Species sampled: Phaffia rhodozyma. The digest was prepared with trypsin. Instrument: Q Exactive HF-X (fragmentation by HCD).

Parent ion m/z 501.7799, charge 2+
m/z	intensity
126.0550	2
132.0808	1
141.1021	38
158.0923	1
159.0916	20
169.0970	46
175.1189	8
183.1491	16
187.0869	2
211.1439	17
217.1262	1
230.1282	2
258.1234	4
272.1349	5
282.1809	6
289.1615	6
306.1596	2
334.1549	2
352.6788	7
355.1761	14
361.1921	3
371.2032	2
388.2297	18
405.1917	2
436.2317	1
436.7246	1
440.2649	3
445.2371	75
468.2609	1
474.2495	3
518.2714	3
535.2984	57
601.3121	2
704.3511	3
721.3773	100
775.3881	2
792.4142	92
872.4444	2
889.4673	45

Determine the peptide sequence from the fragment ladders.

A neutral mass of 1001.545 Da follows from the precursor at m/z 501.7799 with charge 2+.

Beginning at water plus a proton (19.018), read the y ions from the C-terminus:
y1 175.1189: +156.1011 = R
y2 289.1615: +114.0426 = N
y3 388.2297: +99.0682 = V
y4 535.2984: +147.0687 = F
y5 721.3773: +186.0789 = W
y6 792.4142: +71.0369 = A
y7 889.4673: +97.0531 = P
Taking the last y ion from MH+ leaves 113.09 = L/I

The b ions, taken from the N-terminus, build up from a proton (1.007):
b2 211.1439: +210.1366 = perhaps L/I + P (order unknown)
b3 282.1809: +71.0370 = A
b4 468.2609: +186.0800 = W

The matched peptide is IPAWFVNR, calculated mass 1001.545 Da. Note that the steps do not separate L from I.

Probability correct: 99%
Labelled peaks:
| m/z | ion |
|---|---|
| 175.1189 | y1 |
| 289.1615 | y2 |
| 388.2297 | y3 |
| 535.2984 | y4 |
| 721.3773 | y5 |
| 361.1921 | y5 2+ |
| 792.4142 | y6 |
| 889.4673 | y7 |
| 445.2371 | y7 2+ |
| 211.1439 | b2 |
| 282.1809 | b3 |
| 468.2609 | b4 |
| 158.0923 | y1-NH3 |
| 272.1349 | y2-NH3 |
| 371.2032 | y3-NH3 |
| 518.2714 | y4-NH3 |
| 704.3511 | y5-NH3 |
| 352.6788 | y5-NH3 2+ |
| 775.3881 | y6-NH3 |
| 872.4444 | y7-NH3 |
| 436.7246 | y7-NH3 2+ |
| 183.1491 | a2 |
| 440.2649 | a4 |
| 141.1021 | internal PA-CO |
| 169.0970 | internal PA |
| 230.1282 | internal AW-CO |
| 258.1234 | internal AW |
| 306.1596 | internal WF-CO |
| 334.1549 | internal WF |
| 355.1761 | internal PAW |
| 405.1917 | internal AWF |
| 601.3121 | internal PAWFV |
| 159.0916 | imm. W |